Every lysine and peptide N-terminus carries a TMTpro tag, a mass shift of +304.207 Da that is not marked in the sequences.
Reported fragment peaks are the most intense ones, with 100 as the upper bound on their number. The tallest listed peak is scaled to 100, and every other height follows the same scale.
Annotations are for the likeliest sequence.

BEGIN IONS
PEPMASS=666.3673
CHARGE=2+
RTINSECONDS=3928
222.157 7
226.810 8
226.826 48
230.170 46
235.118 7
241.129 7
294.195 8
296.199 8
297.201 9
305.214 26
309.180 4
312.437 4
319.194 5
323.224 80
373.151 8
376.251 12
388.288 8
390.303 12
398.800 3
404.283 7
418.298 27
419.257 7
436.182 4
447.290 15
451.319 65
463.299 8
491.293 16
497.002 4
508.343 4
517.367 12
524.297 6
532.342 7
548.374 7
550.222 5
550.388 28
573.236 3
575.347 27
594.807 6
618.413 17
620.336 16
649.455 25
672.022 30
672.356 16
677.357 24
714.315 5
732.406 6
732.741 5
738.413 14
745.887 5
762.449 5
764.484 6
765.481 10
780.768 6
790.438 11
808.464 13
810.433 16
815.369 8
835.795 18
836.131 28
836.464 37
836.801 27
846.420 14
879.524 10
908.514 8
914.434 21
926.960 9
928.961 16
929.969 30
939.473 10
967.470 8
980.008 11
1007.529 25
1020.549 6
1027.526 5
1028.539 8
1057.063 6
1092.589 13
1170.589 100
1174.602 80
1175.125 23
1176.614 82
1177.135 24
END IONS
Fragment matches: [(305.21, "intact tag"), (390.30, "a1"), (418.30, "b1"), (436.18, "y3-NH3"), (517.37, "b2"), (550.22, "y4-NH3"), (618.41, "b3"), (714.32, "y5"), (765.48, "b4"), (815.37, "y6"), (879.52, "b5"), (914.43, "y7")]
Possible sequences:
#1 IVTFNYDR 90%
Intensity explained: 11%
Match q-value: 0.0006
From protein: Uncharacterized protein (Bd2681, Q6MJT7)
Location: 175-182
Protein's organism: Bdellovibrio bacteriovorus
Observed mass: 1330.720 Da
Order taken from the database: Y6-R8

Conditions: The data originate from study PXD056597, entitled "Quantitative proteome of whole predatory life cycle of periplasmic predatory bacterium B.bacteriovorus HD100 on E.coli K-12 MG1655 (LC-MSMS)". The sample was sourced from Bdellovibrio bacteriovorus HD100. Cell pellets boiled in SDS/DTT, SP3 cleanup, trypsin digestion, TMTpro 18-plex labelling with pooled reference, high-pH reversed-phase prefractionation into 9 pools, nano-LC C18 DDA on Orbitrap with HCD. The digesting enzyme was trypsin. Recorded on Orbitrap Fusion Lumos.